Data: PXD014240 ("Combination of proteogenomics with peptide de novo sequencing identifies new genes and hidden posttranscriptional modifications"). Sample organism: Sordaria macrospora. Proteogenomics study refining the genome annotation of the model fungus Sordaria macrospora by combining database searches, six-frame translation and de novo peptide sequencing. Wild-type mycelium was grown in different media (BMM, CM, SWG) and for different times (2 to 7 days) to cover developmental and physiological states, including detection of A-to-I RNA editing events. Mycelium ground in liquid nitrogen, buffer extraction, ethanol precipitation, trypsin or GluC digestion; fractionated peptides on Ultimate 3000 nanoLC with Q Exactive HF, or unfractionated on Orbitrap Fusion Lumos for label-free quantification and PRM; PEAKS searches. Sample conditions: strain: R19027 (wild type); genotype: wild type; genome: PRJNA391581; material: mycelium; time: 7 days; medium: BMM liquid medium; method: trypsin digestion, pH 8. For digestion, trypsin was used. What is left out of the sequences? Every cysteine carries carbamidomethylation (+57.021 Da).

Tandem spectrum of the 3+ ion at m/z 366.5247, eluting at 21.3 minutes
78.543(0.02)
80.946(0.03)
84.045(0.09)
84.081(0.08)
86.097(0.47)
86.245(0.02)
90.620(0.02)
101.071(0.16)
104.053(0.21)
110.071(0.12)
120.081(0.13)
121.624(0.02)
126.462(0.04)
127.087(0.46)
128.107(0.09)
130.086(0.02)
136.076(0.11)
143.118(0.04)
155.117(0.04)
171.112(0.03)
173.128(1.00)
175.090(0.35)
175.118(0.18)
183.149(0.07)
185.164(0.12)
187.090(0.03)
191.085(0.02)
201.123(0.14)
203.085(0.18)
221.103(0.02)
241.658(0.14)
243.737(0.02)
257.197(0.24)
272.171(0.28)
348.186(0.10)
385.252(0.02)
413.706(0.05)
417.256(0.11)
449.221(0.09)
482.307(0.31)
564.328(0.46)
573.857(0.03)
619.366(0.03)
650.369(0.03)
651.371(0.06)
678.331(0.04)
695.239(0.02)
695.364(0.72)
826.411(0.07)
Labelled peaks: 175.118 y1 +R, 417.256 y3 +NK, 564.328 y4 +F, 695.364 y5 +M, 348.186 y5^2, 826.411 y6 +M, 413.706 y6^2, 449.221 y7^2 +A, 201.123 b2 +TV, 173.128 a2, 143.118 int. VA-CO, 171.112 int. VA, 175.090 int. AM-CO, 203.085 int. AM, 84.081 immonium K-NH3, 104.053 immonium M, 120.081 immonium F
Best hit: TVAMMFNKR
Reliability: very high
Molecular formula: C47H80N14O12S2; Monoisotopic mass: 1096.5522 Da; Precursor mass error: +0.1 ppm; Neutral mass: 1096.552 Da; Residues the ladder does not order: T1-V2, N7-K8